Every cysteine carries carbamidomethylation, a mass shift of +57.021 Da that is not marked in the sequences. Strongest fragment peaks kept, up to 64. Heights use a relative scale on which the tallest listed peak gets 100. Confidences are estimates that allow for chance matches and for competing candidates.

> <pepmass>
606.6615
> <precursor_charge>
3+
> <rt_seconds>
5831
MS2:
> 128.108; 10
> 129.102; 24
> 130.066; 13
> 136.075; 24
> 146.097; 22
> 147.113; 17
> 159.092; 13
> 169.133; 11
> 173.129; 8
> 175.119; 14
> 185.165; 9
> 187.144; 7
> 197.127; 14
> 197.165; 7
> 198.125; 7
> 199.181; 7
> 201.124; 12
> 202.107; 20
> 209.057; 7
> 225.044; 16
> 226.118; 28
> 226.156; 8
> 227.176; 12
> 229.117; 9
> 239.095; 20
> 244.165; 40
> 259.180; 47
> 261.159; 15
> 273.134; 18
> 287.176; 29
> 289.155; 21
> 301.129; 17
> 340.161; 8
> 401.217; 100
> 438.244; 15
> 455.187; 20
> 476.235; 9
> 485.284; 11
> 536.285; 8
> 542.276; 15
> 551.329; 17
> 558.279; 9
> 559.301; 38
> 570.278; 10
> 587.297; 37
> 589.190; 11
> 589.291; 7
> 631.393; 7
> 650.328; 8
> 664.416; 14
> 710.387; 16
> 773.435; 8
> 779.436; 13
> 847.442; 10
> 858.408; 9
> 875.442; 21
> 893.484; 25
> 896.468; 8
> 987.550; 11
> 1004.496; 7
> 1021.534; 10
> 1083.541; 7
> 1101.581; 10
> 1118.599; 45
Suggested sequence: [Delta:H(2)C(2)]-LFNWIPQNDLLGHPK (confidence 90%)
Mods: an acetaldehyde adduct on the N-terminus
Calculated mass: 1816.9624 Da
Mass error: +0.1 ppm
Protein match: UDP-glucuronosyltransferase 2A3 (Ugt2a3, Q8BWQ1)
Protein positions: 353-367
Organism: Mus musculus
Neutral mass: 1816.963 Da
Peak identities:
y1: 147.113
y2: 244.165
y4: 438.244
y5: 551.329
y6: 664.416
y7: 779.436
y8: 893.484
y9: 1021.534
y10: 1118.599
b2: 287.176
b3: 401.217
b4: 587.297
y1-H2O: 129.102
y2-H2O: 226.156
y10-NH3: 1101.581
b4-NH3: 570.278
a2: 259.180
a4: 559.301
int PQ-CO: 198.125
int LL-CO: 199.181
int DL-CO: 201.124
int PQ: 226.118
int LL: 227.176
int DL: 229.117
int NW-CO: 273.134
int NW: 301.129
int PQN: 340.161
int PQND: 455.187
imm W: 159.092

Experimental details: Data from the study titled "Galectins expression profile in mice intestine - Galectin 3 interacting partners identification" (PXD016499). Sample: Mus musculus. Sample conditions: strain: C57BL/6; material: jejunum enterocytes. Protein cleavage by trypsin. Which fragmentation method? HCD.